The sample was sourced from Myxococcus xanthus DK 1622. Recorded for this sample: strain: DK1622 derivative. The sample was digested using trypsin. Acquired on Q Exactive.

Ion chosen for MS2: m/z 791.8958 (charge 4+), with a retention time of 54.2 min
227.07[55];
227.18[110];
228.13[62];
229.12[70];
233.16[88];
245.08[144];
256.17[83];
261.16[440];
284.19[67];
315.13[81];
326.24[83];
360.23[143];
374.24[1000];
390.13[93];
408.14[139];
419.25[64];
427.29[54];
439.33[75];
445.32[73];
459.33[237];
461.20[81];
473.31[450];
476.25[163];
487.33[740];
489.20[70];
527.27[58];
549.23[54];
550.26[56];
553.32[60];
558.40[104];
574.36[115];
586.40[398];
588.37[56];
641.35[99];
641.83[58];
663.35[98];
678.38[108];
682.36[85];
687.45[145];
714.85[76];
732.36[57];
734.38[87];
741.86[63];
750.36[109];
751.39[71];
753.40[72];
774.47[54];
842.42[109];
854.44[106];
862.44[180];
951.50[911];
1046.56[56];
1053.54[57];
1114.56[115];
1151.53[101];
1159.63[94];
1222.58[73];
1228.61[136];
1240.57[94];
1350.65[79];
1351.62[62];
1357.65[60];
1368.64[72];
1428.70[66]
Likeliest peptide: EDYVPSHVELAQLALAAENYPTAEQHLR, probability 0.99
Mods: none
Calculated monoisotopic mass: 3163.5574 Da
Precursor error: -1.1 ppm
Bond coverage: 15 of 27
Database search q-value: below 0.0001
Protein's organism: Myxococcus xanthus
Measured neutral mass: 3163.554 Da
Fragment ions: b2-H2O+ at 227.07 | b2+ at 245.08 | internal-ALA at 256.17 | internal-AEN at 315.13 | b3-H2O+ at 390.13 | b3+ at 408.14 | y8++ at 476.25 | b4-H2O+ at 489.20 | internal-PSHVE at 550.26 | y4+ at 553.32 | internal-PSHVEL at 663.35 | y5+ at 682.36 | y12++ at 714.85 | b13-H2O++ at 732.36 | y13-NH3++ at 741.86 | y13++ at 750.36 | y6+ at 753.40 | y15++ at 842.42 | y7+ at 854.44 | y8+ at 951.50 | y9+ at 1114.56 | b10-H2O+ at 1151.53 | b11-H2O+ at 1222.58 | y10+ at 1228.61 | b11+ at 1240.57 | b12-H2O+ at 1350.65 | b12-NH3+ at 1351.62 | y11+ at 1357.65 | b12+ at 1368.64 | y12+ at 1428.70